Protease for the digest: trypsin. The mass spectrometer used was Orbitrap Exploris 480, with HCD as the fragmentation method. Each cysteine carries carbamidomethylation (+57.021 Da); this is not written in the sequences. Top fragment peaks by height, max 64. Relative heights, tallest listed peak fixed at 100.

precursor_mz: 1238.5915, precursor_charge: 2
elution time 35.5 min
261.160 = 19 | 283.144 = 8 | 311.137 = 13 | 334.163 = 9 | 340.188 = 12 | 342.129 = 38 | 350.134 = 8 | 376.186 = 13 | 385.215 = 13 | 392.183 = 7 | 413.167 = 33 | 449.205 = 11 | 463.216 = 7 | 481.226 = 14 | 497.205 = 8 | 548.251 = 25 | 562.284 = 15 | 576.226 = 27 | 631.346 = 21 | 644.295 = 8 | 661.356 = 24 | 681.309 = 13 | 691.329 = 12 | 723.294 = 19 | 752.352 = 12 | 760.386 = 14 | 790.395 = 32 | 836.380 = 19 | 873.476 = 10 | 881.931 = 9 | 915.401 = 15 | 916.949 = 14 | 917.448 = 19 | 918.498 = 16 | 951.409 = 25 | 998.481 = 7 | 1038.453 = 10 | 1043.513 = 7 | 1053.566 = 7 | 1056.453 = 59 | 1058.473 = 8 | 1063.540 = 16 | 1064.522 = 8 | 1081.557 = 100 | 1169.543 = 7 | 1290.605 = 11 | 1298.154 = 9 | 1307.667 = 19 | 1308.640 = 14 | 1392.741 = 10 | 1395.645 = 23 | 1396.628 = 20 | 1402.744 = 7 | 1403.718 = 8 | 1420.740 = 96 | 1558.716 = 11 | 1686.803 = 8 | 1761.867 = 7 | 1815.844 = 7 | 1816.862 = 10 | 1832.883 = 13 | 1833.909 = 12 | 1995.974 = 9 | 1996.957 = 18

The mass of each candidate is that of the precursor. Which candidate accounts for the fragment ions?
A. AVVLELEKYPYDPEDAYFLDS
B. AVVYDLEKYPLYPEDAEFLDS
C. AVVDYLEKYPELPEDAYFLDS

C fits best. How many b and y ions match? 10 for A, 13 for B and 21 for C.

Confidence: very high, 99%
Peak annotations: int(FL) 261.160; y3 334.163; int(PEL) 340.188; int(PED) 342.129; int(DAY) 350.134; int(FLD) 376.186; b4 385.215; int(DYL) 392.183; int(PEDA) 413.167; y4-H2O 463.216; y4 481.226; int(DAYF) 497.205; y5 644.295; b6 661.356; int(PELPED) 681.309; b7 790.395; b16 2+ 916.949; b16 2+ isotope 917.448; b8 918.498; b17 2+ 998.481; y9-H2O 1038.453; a9 1053.566; y9 1056.453; b9-H2O 1063.540; b9-NH3 1064.522; b9 1081.557; y10 1169.543; b11-NH3 1290.605; b11 1307.667; a12 1392.741; y12 1395.645; b12-H2O 1402.744; b12-NH3 1403.718; b12 1420.740; y13 1558.716; y14 1686.803; b15 1761.867; y15 1815.844; y15 isotope 1816.862; b16 1832.883; b17 1995.974